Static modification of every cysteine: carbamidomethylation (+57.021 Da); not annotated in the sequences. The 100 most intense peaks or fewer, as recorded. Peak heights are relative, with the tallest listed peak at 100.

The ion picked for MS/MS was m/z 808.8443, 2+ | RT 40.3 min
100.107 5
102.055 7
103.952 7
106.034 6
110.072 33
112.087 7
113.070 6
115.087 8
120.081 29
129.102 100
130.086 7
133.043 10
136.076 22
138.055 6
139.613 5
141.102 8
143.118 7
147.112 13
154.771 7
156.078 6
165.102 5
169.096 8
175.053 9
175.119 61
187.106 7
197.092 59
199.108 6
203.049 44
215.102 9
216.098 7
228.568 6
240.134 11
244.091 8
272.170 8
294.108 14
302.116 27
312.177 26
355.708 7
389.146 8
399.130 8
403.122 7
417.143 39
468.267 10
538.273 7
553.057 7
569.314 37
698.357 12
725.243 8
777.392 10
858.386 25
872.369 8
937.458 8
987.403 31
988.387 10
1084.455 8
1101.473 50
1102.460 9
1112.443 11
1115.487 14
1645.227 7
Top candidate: (ac)-CVDVNECETGVHR [0.99]
Elemental formula: C63H101N21O25S2
Calculated mass: 1615.6719 Da
Precursor error: +1.3 ppm
Matched intensity: 47%
Backbone bonds with an ion: 10 of 12
Protein match: Fibulin-2 (FBLN2, P98095)
Residues: 856-868
Precursor neutral mass: 1615.674 Da
Order not fixed by the main ion series: N5-E6, G10-V11
Fragment matches:
imm(E): 102.055
imm(H): 110.072
imm(R-NH3): 112.087
imm(C(cam)): 133.043
a1: 175.053
y1: 175.119
int(VD-CO): 187.106
b1: 203.049
int(VD): 215.102
int(NE-CO): 216.098
int(NE): 244.091
b2: 302.116
y2: 312.177
a3: 389.146
b3-H2O: 399.130
b3: 417.143
y4: 468.267
y5: 569.314
y6: 698.357
y7: 858.386
y9-NH3: 1084.455
y9: 1101.473

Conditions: Source organism: Homo sapiens. Sample conditions: material: primary fibroblasts; treatment: interleukin 1-beta; extract: cytoplasmic fraction; method: Q Exactive, data-dependent, label-free. Protease for the digest: trypsin. Fragment ions were generated by HCD.